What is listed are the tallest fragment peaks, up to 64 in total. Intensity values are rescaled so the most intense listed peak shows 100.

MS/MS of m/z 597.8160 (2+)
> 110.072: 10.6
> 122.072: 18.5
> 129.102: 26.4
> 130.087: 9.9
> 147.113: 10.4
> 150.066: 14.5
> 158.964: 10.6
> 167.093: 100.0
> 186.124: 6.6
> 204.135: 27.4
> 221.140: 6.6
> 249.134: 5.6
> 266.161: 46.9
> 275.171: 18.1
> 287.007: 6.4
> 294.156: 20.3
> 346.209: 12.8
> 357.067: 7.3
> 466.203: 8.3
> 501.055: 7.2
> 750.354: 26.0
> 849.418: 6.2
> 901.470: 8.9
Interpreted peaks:
  147.113 y1
  204.135 y2
  275.171 y3
  346.209 y4
  901.470 y10
  294.156 b2
  466.203 b4
  750.354 b7
  849.418 b8
  129.102 y1-H2O
  130.087 y1-NH3
  186.124 y2-H2O
  167.093 a1
  266.161 a2
  110.072 immonium H
Candidates:
  (+57.02)-HVGDLGNVAAGK (prob. 55%)
  H(+57.02)VGDLGNVAAGK (prob. 20%)

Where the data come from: Taxonomy: Rattus norvegicus. Recorded for this sample: method: nanoLC-MS/MS, data-dependent acquisition, label-free. The protein sample was treated with trypsin for digestion.